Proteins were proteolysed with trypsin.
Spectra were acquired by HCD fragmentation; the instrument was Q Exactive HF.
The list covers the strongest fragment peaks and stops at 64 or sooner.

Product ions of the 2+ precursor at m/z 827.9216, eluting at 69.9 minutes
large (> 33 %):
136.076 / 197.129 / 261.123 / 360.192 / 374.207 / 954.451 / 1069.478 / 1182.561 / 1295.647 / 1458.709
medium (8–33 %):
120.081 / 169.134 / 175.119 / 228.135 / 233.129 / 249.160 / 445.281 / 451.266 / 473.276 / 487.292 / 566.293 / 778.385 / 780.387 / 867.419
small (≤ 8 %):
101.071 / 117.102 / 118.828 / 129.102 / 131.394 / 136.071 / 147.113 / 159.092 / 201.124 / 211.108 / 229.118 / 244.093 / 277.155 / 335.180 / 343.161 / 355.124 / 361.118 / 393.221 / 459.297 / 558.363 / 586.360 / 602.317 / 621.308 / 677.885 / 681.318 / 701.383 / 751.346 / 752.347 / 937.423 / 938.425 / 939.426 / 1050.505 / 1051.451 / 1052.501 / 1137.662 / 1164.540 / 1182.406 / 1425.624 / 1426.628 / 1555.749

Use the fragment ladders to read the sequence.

Taking the precursor at m/z 827.9216 with its charge of 2+, we get a neutral mass of 1653.829 Da.

The y series goes from the C-terminus, and its starting value is water plus a proton (19.018):
y1 175.119: +156.101 = R
y3 451.266: +276.147 = a gap that fits L/I + Y (order open)
y4 566.293: +115.027 = D
y5 681.318: +115.025 = D
y6 780.387: +99.069 = V
y7 867.419: +87.032 = S
y8 954.451: +87.032 = S
y9 1069.478: +115.027 = D
y10 1182.561: +113.083 = L/I
y11 1295.647: +113.086 = L/I
y12 1458.709: +163.062 = Y
y13 1555.749: +97.040 = P
Subtracting the last y ion from MH+: 99.09 = V

The b ladder begins at 1.007 (a proton) and is read from the N-terminus:
b2 197.129: +196.122 = a gap that fits P + V (order open)
b3 360.192: +163.063 = Y
b4 473.276: +113.084 = L/I
b5 586.360: +113.084 = L/I
b6 701.383: +115.023 = D

Together the steps give VPYLLDSSVDD(276.147 Da)R, with each open stretch written as its mass. I and L are not distinguished.

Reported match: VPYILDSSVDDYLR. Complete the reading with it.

Gap 276.147 -> YL (276.147)
Peptide mass: 1653.825 Da (calculated).

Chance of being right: 0.99
Peaks accounted for: 136.076 is imm. Y | 169.134 is a2 | 175.119 is y1 | 197.129 is b2 | 201.124 is internal LD-CO | 229.118 is internal LD | 233.129 is internal PY-CO | 249.160 is internal YI-CO | 261.123 is internal PY | 277.155 is internal YI | 360.192 is b3 | 374.207 is internal PYI | 445.281 is a4 | 451.266 is y3 | 473.276 is b4 | 487.292 is internal PYIL | 558.363 is a5 | 566.293 is y4 | 586.360 is b5 | 602.317 is internal PYILD | 681.318 is y5 | 701.383 is b6 | 778.385 is y13^2+ | 780.387 is y6 | 867.419 is y7 | 937.423 is y8-NH3 | 954.451 is y8 | 1069.478 is y9 | 1182.561 is y10 | 1295.647 is y11 | 1458.709 is y12 | 1555.749 is y13